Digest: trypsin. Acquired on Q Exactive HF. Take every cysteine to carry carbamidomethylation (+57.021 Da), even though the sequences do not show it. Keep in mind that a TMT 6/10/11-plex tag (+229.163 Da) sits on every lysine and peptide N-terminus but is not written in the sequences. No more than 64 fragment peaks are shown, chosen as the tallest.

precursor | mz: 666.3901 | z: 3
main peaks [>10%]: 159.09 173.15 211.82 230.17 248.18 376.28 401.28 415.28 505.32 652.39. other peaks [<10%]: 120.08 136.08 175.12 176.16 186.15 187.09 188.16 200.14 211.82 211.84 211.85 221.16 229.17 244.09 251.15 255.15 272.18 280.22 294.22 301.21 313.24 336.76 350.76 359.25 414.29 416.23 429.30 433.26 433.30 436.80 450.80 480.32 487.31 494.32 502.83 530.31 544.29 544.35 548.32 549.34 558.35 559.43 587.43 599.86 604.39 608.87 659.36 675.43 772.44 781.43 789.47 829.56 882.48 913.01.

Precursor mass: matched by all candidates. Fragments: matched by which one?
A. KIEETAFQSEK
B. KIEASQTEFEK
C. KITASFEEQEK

The peptide is KIEASQTEFEK (B). Matching the b and y ions to the spectrum gives 7 for A, 14 for B and 8 for C.

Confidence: firm, 99%
Ion assignments:
| m/z | ion |
|---|---|
| 230.17 | cleaved tag |
| 376.28 | y1 |
| 505.32 | y2 |
| 415.28 | b3++ |
| 652.39 | y3 |
| 494.32 | b5++ |
| 558.35 | b6++ |
| 120.08 | imm(F) |
| 882.48 | y5 |
| 294.22 | b1++ |
| 487.31 | y2-H2O |
| 587.43 | b1 |
| 450.80 | b4++ |
| 781.43 | y4 |
| 599.86 | b7-H2O++ |
| 608.87 | b7++ |
| 829.56 | b3 |
| 549.34 | b6-H2O++ |
| 350.76 | b2++ |
| 559.43 | a1 |
| 359.25 | y1-NH3 |